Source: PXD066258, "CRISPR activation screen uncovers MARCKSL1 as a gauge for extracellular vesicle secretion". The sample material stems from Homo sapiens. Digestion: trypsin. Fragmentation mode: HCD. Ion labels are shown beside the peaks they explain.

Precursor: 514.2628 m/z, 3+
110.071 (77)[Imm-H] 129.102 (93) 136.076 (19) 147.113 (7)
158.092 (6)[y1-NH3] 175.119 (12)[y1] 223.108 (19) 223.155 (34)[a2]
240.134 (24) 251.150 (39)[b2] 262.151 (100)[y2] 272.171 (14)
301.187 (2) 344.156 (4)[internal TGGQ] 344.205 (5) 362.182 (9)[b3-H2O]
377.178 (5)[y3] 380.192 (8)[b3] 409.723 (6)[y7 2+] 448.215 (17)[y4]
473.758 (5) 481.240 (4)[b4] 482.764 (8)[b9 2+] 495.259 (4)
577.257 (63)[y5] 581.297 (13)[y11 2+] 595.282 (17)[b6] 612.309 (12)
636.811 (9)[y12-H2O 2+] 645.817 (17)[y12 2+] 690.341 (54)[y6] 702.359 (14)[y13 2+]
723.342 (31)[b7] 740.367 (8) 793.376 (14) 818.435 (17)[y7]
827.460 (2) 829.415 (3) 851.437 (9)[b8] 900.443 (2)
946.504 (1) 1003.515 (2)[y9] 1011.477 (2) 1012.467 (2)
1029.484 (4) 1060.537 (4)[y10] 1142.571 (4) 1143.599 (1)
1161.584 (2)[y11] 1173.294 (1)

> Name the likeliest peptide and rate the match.
1. HLETGGQKIEADSR: high

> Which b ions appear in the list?
b2, b3, b4, b6, b7, b8 and b9.

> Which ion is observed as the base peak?
m/z 262.151 is identified as y2, representing the last 2 residues (SR), charge 1+.

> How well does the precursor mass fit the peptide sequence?
The computed m/z is 514.2620; the error is therefore +1.6 ppm.

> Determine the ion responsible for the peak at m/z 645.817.
m/z 645.817 is due to y12 2+, that is, the last 12 residues (ETGGQKIEADSR), charge 2+.